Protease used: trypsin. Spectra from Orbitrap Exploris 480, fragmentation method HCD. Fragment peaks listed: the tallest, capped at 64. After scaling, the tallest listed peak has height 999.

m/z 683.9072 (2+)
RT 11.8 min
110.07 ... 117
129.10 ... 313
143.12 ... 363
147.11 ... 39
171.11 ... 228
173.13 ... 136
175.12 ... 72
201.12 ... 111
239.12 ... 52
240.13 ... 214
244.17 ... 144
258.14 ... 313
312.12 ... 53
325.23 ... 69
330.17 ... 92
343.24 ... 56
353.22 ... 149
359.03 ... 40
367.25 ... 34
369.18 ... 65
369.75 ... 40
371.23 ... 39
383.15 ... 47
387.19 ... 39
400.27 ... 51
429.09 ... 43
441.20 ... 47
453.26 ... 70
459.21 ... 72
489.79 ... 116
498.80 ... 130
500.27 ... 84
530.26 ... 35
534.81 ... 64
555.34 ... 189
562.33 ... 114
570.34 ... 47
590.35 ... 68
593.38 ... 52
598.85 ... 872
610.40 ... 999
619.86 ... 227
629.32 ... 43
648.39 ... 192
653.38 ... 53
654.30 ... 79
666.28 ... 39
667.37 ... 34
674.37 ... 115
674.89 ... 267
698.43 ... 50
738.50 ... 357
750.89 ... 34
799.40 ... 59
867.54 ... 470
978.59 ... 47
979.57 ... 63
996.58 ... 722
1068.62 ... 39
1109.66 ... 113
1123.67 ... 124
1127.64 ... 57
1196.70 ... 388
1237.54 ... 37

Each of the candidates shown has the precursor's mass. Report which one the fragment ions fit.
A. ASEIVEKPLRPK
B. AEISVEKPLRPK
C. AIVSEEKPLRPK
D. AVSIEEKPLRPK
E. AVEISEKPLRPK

Answer: D, AVSIEEKPLRPK.

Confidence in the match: very strong, 99%
Peaks accounted for: 147.11 (y1); 244.17 (y2); 400.27 (y3); 610.40 (y5); 738.50 (y6); 369.75 (y6²⁺); 867.54 (y7); 996.58 (y8); 498.80 (y8²⁺); 1109.66 (y9); 555.34 (y9²⁺); 1196.70 (y10); 598.85 (y10²⁺); 648.39 (y11²⁺); 171.11 (b2); 258.14 (b3); 371.23 (b4); 500.27 (b5); 629.32 (b6); 562.33 (b10²⁺); 129.10 (y1-H2O); 593.38 (y5-NH3); 978.59 (y8-H2O); 979.57 (y8-NH3); 489.79 (y8-H2O²⁺); 590.35 (y10-NH3²⁺); 240.13 (b3-H2O); 353.22 (b4-H2O); 143.12 (a2); 343.24 (a4); 674.89 (precursor-H2O²⁺); 173.13 (internal SI-CO); 201.12 (internal SI); 330.17 (internal SIE); 367.25 (internal PLR); 369.18 (internal EEK-H2O); 387.19 (internal EEK); 459.21 (internal SIEE)